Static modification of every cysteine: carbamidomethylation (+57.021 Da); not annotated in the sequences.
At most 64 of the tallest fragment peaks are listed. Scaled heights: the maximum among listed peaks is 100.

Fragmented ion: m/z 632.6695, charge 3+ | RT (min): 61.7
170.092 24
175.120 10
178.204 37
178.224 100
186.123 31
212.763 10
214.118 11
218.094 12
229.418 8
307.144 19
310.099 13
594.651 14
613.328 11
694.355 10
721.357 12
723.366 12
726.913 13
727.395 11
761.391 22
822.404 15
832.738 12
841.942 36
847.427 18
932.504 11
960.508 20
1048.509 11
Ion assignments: y13^2 at 841.942, a2 at 186.123, y8 at 960.508, y7 at 847.427, y5 at 613.328, b2 at 214.118, b6 at 694.355, y1 at 175.120
ID: NVTEHLK(+114.04)LSFAHVMR
Estimated confidence: 90%
Formula: C83H134N26O23S | Share of listed intensity explained: 29% | Bond coverage: 6 of 14 | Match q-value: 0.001 | Order taken from the database: N1-V2, T3-L6, S9-F10, A11-M14

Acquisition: Source species: Homo sapiens. Peptides were generated by digestion with trypsin. Peptides were fragmented with HCD and the spectra were recorded on Orbitrap Fusion Lumos.